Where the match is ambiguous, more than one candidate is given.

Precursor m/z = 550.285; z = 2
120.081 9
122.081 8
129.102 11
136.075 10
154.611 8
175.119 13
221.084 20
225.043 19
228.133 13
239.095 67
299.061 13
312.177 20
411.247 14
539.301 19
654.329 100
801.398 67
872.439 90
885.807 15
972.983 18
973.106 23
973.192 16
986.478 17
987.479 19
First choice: LNAFDQVHR
Match confidence: near certain
Next best: nothing close
Modifications: none
Formula: C48H74N16O14
Backbone bonds with an ion: 8 of 8
From protein: Pyruvate-flavodoxin oxidoreductase 3 (SS50377_15961, K7REL0)
Peak labels: 120.08 [imm. F] | 175.12 [y1] | 228.13 [b2] | 312.18 [y2] | 411.25 [y3] | 539.30 [y4] | 654.33 [y5] | 801.40 [y6] | 872.44 [y7] | 986.48 [y8] | 987.48 [y8 13C]

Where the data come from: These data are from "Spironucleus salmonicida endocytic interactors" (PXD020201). Sample origin: Spironucleus salmonicida. Conditions of this sample: extract: native anti-HA co-immunoprecipitation eluate. The peptides come from proteins digested with trypsin. What were the spectra measured on? Orbitrap Fusion Lumos.